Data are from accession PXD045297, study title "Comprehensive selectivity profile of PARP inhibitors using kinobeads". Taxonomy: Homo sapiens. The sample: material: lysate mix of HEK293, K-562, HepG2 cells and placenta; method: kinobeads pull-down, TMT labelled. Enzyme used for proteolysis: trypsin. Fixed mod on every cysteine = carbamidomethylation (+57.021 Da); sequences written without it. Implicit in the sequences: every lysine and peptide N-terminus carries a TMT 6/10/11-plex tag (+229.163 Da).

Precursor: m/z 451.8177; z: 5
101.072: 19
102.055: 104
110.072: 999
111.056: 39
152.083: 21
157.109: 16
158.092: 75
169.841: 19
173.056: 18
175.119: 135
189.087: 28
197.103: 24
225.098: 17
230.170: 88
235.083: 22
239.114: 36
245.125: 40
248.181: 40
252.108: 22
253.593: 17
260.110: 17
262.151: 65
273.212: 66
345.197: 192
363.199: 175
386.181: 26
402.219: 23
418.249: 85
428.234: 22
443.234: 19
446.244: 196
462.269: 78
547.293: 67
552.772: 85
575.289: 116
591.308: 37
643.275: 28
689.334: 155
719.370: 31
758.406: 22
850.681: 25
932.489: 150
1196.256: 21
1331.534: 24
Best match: DTENHTSHGDGRQEVTSR (very high, 99%)
Error: -0.2 ppm
Matched intensity: 89%
Cleavages seen: 12 of 17
Stretches of unproven order: H5-H8, G9-D10, G11-R12
Fragment ions: {"101.07": "imm. Q", "102.06": "imm. E", "110.07": "imm. H", "157.11": "y1-H2O", "158.09": "y1-NH3", "173.06": "internal GD", "175.12": "y1", "189.09": "internal TS", "197.10": "internal SH-CO", "225.10": "internal SH", "230.17": "tag ion", "239.11": "internal HT", "245.13": "y2-NH3", "252.11": "internal NH", "262.15": "y2", "345.20": "b1", "363.20": "y3", "386.18": "internal GDGR", "418.25": "a2", "428.23": "b2-H2O", "446.24": "b2", "462.27": "y4", "547.29": "a3", "552.77": "y10^2", "575.29": "b3", "591.31": "y5", "689.33": "b4", "719.37": "y6", "932.49": "y8"}